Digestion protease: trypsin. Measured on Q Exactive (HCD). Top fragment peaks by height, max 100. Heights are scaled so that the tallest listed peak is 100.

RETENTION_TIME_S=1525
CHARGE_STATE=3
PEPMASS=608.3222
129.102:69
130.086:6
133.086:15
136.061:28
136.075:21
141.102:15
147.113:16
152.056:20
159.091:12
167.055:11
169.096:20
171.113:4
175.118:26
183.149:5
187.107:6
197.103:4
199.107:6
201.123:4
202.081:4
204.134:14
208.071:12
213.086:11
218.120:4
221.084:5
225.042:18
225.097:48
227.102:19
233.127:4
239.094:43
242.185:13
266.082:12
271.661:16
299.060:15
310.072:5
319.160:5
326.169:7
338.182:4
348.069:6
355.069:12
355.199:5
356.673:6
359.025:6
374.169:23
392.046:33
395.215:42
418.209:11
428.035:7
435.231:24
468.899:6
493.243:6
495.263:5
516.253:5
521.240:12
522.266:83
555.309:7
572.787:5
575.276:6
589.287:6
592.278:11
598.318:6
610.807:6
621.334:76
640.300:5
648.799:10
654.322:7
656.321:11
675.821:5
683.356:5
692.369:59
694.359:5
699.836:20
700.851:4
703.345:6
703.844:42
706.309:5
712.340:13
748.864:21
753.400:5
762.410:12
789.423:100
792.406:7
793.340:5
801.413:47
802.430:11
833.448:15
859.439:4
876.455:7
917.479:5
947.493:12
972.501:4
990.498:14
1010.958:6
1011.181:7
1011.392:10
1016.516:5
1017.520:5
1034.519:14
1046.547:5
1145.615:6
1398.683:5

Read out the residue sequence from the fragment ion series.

With m/z 608.3222 and charge 3+, the precursor has a neutral mass of 1821.945 Da.

y ions in order from the C-terminus, measured from water plus a proton (19.018):
y1 175.118: +156.100 = R
y2 338.182: +163.064 = Y
y3 435.231: +97.049 = P
y4 522.266: +87.035 = S
y5 621.334: +99.068 = V
y6 692.369: +71.035 = A
y7 789.423: +97.054 = P
y8 876.455: +87.032 = S
y9 990.498: +114.043 = N
Going from the last y ion to the whole peptide (MH+): 832.45 = an open gap

b ladder as read from the N-terminus, with a proton (1.007) as the base:
b2 242.185: +241.178 = a gap that fits K + L/I (order open)
b ion 762.410: +520.225 = an open gap
b ion 833.448: +71.038 = A
b ion 947.493: +114.045 = N
b ion 1034.519: +87.026 = S

Sequence with mass gaps: (241.178 Da)(520.225 Da)ANSPAVSPYR.

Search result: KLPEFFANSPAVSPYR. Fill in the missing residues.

Gap 241.178 -> KL (241.179)
Gap 520.225 -> PEFF (520.232)
Peptide mass: 1821.941 Da (calculated).

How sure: 99%
Assigned peaks: [(136.075, "imm(Y)"), (175.118, "y(1)"), (218.120, "y(3)^2"), (242.185, "b(2)"), (338.182, "y(2)"), (374.169, "int PEF"), (395.215, "y(7)^2"), (418.209, "y(3)-17"), (435.231, "y(3)"), (521.240, "int PEFF"), (522.266, "y(4)"), (592.278, "int PEFFA"), (598.318, "b(5)-17"), (621.334, "y(5)"), (692.369, "y(6)"), (762.410, "b(6)"), (789.423, "y(7)"), (833.448, "b(7)"), (876.455, "y(8)"), (947.493, "b(8)"), (990.498, "y(9)"), (1016.516, "b(9)-18"), (1017.520, "b(9)-18 13C"), (1034.519, "b(9)")]